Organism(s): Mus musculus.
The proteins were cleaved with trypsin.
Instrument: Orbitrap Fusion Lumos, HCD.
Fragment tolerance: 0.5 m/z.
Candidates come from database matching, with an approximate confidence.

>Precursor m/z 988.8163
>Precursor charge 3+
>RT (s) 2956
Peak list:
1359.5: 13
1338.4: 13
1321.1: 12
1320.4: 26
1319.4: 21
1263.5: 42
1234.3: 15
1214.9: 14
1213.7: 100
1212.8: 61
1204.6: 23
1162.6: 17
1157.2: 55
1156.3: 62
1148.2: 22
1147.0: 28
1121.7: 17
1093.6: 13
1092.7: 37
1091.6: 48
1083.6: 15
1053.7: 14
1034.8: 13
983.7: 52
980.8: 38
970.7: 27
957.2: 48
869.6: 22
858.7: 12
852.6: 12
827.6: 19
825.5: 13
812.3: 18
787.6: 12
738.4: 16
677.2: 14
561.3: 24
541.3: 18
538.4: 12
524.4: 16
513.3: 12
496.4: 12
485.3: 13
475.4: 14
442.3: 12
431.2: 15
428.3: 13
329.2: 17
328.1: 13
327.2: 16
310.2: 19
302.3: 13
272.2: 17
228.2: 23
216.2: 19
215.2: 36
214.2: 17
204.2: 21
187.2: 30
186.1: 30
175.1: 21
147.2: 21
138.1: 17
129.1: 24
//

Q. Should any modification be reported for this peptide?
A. No modification to report.

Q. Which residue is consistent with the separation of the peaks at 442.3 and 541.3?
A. That is a gap of 99.0, so it matches valine (V) (residue mass 99.1).

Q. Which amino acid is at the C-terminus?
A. The residue is lysine (K).

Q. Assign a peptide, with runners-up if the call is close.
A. LTLNVIENEQMENTQRAEYQEGQVK, 99%

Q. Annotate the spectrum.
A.
y1	147.2
y4	431.2
y8	980.8
y17 2+	1034.8
y18 2+	1091.6
y19 2+	1156.3
y20 2+	1212.8
y22 2+	1319.4
b2	215.2
b4	442.3
b5	541.3
b16 2+	957.2
y1-H2O	129.1
y2-H2O	228.2
b3-H2O	310.2
b5-NH3	524.4
a5	513.3

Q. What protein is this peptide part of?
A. Semaphorin-3D (Sema3d, Q8BH34), residues 679 to 703.

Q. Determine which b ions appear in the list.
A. b2, b4, b5 and b16.